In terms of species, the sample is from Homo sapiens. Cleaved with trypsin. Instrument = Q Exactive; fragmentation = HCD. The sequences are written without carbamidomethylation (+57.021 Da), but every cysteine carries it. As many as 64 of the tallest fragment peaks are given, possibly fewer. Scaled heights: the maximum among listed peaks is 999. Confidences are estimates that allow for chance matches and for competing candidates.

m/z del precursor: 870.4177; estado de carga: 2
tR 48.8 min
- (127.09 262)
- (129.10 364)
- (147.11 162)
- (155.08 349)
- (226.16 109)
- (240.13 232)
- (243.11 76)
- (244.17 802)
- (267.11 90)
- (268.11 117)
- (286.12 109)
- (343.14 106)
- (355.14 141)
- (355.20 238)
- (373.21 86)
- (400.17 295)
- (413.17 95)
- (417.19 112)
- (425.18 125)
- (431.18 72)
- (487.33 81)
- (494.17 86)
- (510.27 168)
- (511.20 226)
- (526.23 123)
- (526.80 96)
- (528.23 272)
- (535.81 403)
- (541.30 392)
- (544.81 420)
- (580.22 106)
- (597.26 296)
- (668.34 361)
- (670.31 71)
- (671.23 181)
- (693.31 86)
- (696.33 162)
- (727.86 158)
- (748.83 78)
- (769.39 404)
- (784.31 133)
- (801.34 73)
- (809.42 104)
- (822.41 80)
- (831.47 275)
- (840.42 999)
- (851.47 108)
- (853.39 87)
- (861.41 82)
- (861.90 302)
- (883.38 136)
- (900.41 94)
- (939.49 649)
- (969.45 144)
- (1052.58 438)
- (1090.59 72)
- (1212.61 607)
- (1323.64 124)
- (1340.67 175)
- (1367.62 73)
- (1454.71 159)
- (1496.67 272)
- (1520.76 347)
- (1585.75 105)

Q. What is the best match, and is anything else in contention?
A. GPMNQCLVATGTHEPK
Confidence: 0.99
Runners-up: n/a

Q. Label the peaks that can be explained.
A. 127.09 (a_2), 129.10 (y_1-H2O), 147.11 (y_1), 155.08 (b_2), 226.16 (y_2-H2O), 243.11 (NQ internal), 244.17 (y_2), 267.11 (HE internal), 268.11 (b_3-H2O), 286.12 (b_3), 343.14 (PMN internal), 355.20 (y_3-H2O), 373.21 (y_3), 400.17 (b_4), 425.18 (GTHE internal), 510.27 (y_4), 511.20 (b_5-NH3), 528.23 (b_5), 668.34 (y_6), 671.23 (b_6-NH3), 727.86 (y_13(2+)), 748.83 (b_14(2+)), 769.39 (y_7), 784.31 (b_7-NH3), 801.34 (b_7), 822.41 (y_8-H2O), 840.42 (y_8), 861.41 (prec-H2O(2+)), 861.90 (prec-NH3(2+)), 883.38 (b_8-NH3), 900.41 (b_8), 939.49 (y_9), 1052.58 (y_10), 1212.61 (y_11), 1323.64 (y_12-NH3), 1340.67 (y_12), 1367.62 (b_13), 1454.71 (y_13), 1496.67 (b_14), 1585.75 (y_14)

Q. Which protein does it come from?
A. Urokinase plasminogen activator surface receptor (PLAUR, Q03405), residues 239 to 254.

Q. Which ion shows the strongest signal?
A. m/z: 840.42 | Ion: y_8 | Description: the last 8 residues (ATGTHEPK), charge 1+

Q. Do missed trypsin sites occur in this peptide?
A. Missed sites: 0.

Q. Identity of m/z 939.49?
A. The peak at m/z 939.49 is assigned to y_9, which represents the last 9 residues (VATGTHEPK), charge 1+.